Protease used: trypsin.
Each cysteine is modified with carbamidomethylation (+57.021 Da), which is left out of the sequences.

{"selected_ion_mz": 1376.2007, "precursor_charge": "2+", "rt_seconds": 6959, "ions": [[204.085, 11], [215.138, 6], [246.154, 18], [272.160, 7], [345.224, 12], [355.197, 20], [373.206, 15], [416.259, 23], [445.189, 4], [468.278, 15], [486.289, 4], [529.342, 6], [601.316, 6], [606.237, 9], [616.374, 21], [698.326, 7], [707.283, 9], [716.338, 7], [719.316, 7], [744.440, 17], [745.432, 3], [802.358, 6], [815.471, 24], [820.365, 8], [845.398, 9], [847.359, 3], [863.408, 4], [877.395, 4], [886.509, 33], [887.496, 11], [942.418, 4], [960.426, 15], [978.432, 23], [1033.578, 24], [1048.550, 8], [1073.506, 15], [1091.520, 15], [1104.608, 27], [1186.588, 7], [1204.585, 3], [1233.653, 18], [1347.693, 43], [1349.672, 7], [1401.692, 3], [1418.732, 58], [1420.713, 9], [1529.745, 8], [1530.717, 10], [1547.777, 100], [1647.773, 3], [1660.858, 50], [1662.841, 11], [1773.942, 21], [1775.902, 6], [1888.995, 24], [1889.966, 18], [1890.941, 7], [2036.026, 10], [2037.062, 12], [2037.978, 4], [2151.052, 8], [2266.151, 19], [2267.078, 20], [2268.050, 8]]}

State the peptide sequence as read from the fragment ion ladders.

The precursor at m/z 1376.2007, charge 2+, has a neutral mass of 2750.387 Da.

The y series goes from the C-terminus, and its starting value is water plus a proton (19.018):
y2 246.154: +227.136 = a gap (could be A + R, or L/I + N, or Q + V, in either order)
y3 345.224: +99.070 = V
y4 416.259: +71.035 = A
y5 529.342: +113.083 = L/I
y6 616.374: +87.032 = S
y7 744.440: +128.066 = Q
y8 815.471: +71.031 = A
y9 886.509: +71.038 = A
y10 1033.578: +147.069 = F
y11 1104.608: +71.030 = A
y12 1233.653: +129.045 = E
y13 1347.693: +114.040 = N
y14 1418.732: +71.039 = A
y15 1547.777: +129.045 = E
y16 1660.858: +113.081 = L/I
y17 1773.942: +113.084 = L/I
y19 2036.026: +262.084 = a gap (could be D + F, or M + M, in either order)
y20 2151.052: +115.026 = D
Intact peptide (MH+) less the final y ion: 600.34 = residues not identified by this step

From a start of one proton (1.007), the b ions read from the N-terminal end:
b ion 272.160: +271.153 = residues not identified by this step
b ion 373.206: +101.046 = T
b ion 486.289: +113.083 = L/I
b ion 601.316: +115.027 = D
b ion 716.338: +115.022 = D
b ion 863.408: +147.070 = F
b ion 978.432: +115.024 = D
b ion 1091.520: +113.088 = L/I
b ion 1204.585: +113.065 = L/I

Together the steps give [gap 271.153]TLDDFDLLEANEAFAAQSLAV[gap 227.136], with each open stretch written as its mass. Mass does not tell L from I, so L stands for either.

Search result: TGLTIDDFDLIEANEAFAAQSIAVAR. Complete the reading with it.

Gap 271.153 -> TGL (271.153)
Gap 227.136 -> AR (227.138)
Whole peptide: calculated 2750.376 Da, measured 2750.387.

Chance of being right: 0.99
Interpreted peaks: internal LT at 215.138 | y2 at 246.154 | b3 at 272.160 | y3 at 345.224 | b4-18 at 355.197 | b4 at 373.206 | y4 at 416.259 | internal TIDD at 445.189 | b5-18 at 468.278 | b5 at 486.289 | y5 at 529.342 | b6 at 601.316 | y6 at 616.374 | b7-18 at 698.326 | b7 at 716.338 | y7 at 744.440 | y8 at 815.471 | b8-18 at 845.398 | b8 at 863.408 | y9 at 886.509 | b9-18 at 960.426 | b9 at 978.432 | y10 at 1033.578 | b10-18 at 1073.506 | b10 at 1091.520 | y11 at 1104.608 | b11-18 at 1186.588 | b11 at 1204.585 | y12 at 1233.653 | y13 at 1347.693 | y14-17 at 1401.692 | y14 at 1418.732 | y15-18 at 1529.745 | y15 at 1547.777 | b15 at 1647.773 | y16 at 1660.858 | y17 at 1773.942 | y18 at 1888.995 | y19 at 2036.026 | y20 at 2151.052